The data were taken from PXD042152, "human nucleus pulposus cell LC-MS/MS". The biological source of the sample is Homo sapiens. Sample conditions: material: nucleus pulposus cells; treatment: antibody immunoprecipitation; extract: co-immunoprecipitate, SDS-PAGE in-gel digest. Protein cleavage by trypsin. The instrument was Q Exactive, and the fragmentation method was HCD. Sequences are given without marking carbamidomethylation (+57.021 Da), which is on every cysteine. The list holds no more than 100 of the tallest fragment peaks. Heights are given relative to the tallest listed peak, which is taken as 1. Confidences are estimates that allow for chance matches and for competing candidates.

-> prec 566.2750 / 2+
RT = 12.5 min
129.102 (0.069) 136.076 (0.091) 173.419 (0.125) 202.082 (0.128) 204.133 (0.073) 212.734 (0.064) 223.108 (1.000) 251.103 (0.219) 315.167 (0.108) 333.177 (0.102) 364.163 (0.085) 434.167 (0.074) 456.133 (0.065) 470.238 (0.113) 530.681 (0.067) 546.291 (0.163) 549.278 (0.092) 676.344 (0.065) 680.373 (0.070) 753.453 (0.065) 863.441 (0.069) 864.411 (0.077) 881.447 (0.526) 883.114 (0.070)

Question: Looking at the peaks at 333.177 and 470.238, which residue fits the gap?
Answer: The observed gap, 137.061, agrees with the residue mass of histidine (H), 137.059.

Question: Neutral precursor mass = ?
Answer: Neutral mass = 2 × (m/z − 1.00728) = 1130.535 Da.

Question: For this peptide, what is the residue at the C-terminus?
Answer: K, lysine.

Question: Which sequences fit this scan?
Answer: SYSNIPHEGK
Conf.: 99%
Alternatives: none found

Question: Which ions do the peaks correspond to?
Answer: 129.102 -> y(1)-H2O, 136.076 -> imm. Y, 202.082 -> int(SN), 204.133 -> y(2), 223.108 -> a(2), 251.103 -> b(2), 315.167 -> y(3)-H2O, 333.177 -> y(3), 364.163 -> int(PHE), 434.167 -> b(4)-H2O, 470.238 -> y(4), 549.278 -> y(5)-H2O, 680.373 -> y(6), 863.441 -> y(8)-H2O, 881.447 -> y(8)